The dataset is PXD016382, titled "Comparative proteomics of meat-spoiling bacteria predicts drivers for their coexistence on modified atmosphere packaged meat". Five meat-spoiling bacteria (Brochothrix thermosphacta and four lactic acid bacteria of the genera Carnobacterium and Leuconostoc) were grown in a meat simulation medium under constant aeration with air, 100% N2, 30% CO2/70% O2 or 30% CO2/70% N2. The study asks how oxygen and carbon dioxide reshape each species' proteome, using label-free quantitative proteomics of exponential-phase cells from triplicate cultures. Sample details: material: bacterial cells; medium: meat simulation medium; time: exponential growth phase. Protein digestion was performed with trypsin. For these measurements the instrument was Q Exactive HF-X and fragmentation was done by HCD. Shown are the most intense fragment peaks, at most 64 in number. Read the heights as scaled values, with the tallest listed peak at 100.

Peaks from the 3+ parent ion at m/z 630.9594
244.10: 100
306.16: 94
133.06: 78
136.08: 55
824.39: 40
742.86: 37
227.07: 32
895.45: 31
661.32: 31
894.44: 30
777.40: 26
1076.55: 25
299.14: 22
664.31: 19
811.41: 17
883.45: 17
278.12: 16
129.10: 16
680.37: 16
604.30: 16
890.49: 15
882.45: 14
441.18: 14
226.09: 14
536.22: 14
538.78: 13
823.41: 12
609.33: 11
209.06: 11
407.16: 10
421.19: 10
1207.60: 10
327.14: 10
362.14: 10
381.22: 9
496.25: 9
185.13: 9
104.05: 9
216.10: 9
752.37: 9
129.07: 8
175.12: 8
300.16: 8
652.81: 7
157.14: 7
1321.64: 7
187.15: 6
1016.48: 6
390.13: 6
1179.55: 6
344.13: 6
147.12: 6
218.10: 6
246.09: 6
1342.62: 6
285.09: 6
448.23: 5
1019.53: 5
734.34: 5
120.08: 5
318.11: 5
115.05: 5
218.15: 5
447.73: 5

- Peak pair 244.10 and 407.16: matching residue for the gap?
  Taking the difference yields 163.06, in agreement with tyrosine (Y), residue mass 163.06.

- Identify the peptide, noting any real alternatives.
  DQYYNMGEILKDDMR
Confidence: confident, 99%

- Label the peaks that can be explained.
  175.12 is y1 | 306.16 is y2 | 421.19 is y3 | 536.22 is y4 | 664.31 is y5 | 777.40 is y6 | 890.49 is y7 | 1019.53 is y8 | 1076.55 is y9 | 538.78 is y9++ | 1207.60 is y10 | 604.30 is y10++ | 1321.64 is y11 | 661.32 is y11++ | 742.86 is y12++ | 824.39 is y13++ | 244.10 is b2 | 407.16 is b3 | 652.81 is y11-NH3++ | 734.34 is y12-NH3++ | 226.09 is b2-H2O | 227.07 is b2-NH3 | 390.13 is b3-NH3 | 216.10 is a2 | 218.10 is int(NM-CO) | 246.09 is int(NM) | 278.12 is int(YN) | 299.14 is int(YY-CO) | 300.16 is int(GEI) | 318.11 is int(MGE) | 327.14 is int(YY) | 441.18 is int(YYN) | 104.05 is Imm-M | 136.08 is Imm-Y
Likely co-fragmented peptide: KPNPEDAAALAMAIDYAK, charge 3, m/z 630.33; its peaks: 147.12 is y1 | 218.15 is y2 | 381.22 is y3 | 496.25 is y4 | 609.33 is y5 | 680.37 is y6 | 752.37 is b7 | 811.41 is y7 | 823.41 is b8 | 882.45 is y8 | 894.44 is b9